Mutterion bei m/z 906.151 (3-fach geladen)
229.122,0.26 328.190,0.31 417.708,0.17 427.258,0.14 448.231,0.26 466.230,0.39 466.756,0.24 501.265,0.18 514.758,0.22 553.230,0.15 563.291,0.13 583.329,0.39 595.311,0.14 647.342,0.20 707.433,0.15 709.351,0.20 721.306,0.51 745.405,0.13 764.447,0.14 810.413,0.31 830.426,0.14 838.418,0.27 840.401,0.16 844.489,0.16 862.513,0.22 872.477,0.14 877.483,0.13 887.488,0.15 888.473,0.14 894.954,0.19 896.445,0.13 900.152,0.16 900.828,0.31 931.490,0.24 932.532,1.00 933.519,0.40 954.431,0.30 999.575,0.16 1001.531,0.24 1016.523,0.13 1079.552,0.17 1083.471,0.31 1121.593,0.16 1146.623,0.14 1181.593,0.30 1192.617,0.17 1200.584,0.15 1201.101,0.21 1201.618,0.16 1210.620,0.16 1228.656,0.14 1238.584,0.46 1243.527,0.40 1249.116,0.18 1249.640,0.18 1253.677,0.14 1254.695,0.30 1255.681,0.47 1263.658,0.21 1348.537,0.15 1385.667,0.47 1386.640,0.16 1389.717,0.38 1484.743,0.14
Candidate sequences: {"RPTMSTVVELNVGGEFHTTTLGTLR": "90%"}
Modifications: none
Elemental formula: C117H194N34O38S
Backbone bonds with an ion: 8 of 24
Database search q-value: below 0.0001
Species: Homo sapiens
Precursor neutral mass: 2715.431 Da
Fragment annotation: 862.51 = y8; 999.58 = y9; 1146.62 = y10; 1389.72 = y13; 872.48 = b8; 1001.53 = b9; 501.27 = b9^2; 1228.66 = b11; 1079.55 = b20^2; 844.49 = y8-H2O; 1210.62 = b11-H2O; 900.15 = precursor-H2O^3

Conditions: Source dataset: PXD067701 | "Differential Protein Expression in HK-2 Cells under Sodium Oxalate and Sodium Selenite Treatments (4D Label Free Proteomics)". The specimen is from Homo sapiens. Sample details: strain: HK-2; material: cells; treatment: sodium oxalate. For digestion, trypsin was used. Spectra were recorded on Q Exactive using HCD fragmentation.